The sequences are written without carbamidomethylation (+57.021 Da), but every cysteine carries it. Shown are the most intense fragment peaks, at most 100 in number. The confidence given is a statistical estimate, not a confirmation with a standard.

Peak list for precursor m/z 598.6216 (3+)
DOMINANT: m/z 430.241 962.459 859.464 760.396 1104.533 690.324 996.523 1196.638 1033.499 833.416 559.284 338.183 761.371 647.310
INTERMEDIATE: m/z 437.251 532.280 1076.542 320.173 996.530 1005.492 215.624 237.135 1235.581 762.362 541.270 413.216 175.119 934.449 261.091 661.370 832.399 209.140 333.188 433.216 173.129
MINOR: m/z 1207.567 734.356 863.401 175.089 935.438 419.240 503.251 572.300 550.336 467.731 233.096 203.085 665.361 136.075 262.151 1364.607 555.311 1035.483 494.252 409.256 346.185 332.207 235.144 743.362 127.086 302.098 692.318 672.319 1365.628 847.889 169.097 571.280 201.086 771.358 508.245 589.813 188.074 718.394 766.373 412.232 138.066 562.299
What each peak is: immonium Y 136.075 | internal-PA 169.097 | internal-AM-CO 175.089 | y1+ 175.119 | internal-EA 201.086 | internal-AM 203.085 | y4++ 215.624 | internal-ME-CO 233.096 | a2+ 235.144 | internal-ME 261.091 | y2+ 262.151 | internal-EGD 302.098 | internal-YR 320.173 | y3+ 333.188 | y4-H2O+ 412.232 | y4-NH3+ 413.216 | b3+ 419.240 | y4+ 430.241 | b9-H2O++ 508.245 | y5-H2O+ 541.270 | y5+ 559.284 | internal-YRIE 562.299 | b5+ 661.370 | y6-H2O+ 672.319 | y6+ 690.324 | b6+ 718.394 | y7+ 761.371 | y8+ 832.399 | b7+ 833.416 | y15++ 847.889 | b8+ 962.459 | b9+ 1033.499 | a10+ 1076.542 | b10+ 1104.533 | b11+ 1235.581 | b12+ 1364.607
Shortlist: {"VYRIEGDEAAMEPASR": "99%"}
Intensity explained: 56%; Cleavages seen: 13 of 15; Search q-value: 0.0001; Neutral mass: 1792.843 Da; Stretches of unproven order: Y2-R3, I4-E5

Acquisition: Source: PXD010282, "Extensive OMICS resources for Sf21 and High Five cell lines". Species listed for the study: Spodoptera frugiperda and Trichoplusia ni. Experimental condition: strain: High Five; material: cells; extract: tryptic peptides, high pH reversed-phase prefractionated; method: MaxQuant Andromeda peak list, HCD FTMS. Proteins were proteolysed with trypsin. These are deconvoluted peaks, so an ion of higher charge, the precursor included, can appear at its 1+ m/z.